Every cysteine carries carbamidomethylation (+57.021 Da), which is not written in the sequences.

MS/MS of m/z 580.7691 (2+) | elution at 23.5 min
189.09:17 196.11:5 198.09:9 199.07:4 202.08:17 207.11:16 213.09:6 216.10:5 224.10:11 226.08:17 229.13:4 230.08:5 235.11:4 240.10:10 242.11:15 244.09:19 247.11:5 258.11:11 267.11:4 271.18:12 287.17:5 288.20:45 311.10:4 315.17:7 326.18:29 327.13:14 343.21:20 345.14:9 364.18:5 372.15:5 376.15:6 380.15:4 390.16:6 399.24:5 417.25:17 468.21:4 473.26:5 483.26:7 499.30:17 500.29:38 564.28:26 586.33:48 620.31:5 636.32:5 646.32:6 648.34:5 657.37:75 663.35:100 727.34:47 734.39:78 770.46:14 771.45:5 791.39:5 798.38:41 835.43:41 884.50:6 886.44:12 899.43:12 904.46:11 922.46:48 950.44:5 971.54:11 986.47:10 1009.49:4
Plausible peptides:
- SSSTAYM[+15.9949]ELR (prob. 80%)
- SSSTAYM[+15.9949]Q[+0.9840]LR (prob. 10%)
Identified fragments for the leading candidate: 288.20 (y2) | 417.25 (y3) | 564.28 (y4) | 727.34 (y5) | 364.18 (y5(2+)) | 798.38 (y6) | 899.43 (y7) | 986.47 (y8) | 271.18 (y2-NH3) | 399.24 (y3-H2O) | 500.29 (y4-CH4SO) | 663.35 (y5-CH4SO) | 734.39 (y6-CH4SO) | 835.43 (y7-CH4SO) | 922.46 (y8-CH4SO) | 1009.49 (y9-CH4SO) | 244.09 (b3-H2O) | 345.14 (b4-H2O)

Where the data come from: Proteolysis was carried out with trypsin. Instrument and fragmentation method: Q Exactive, HCD.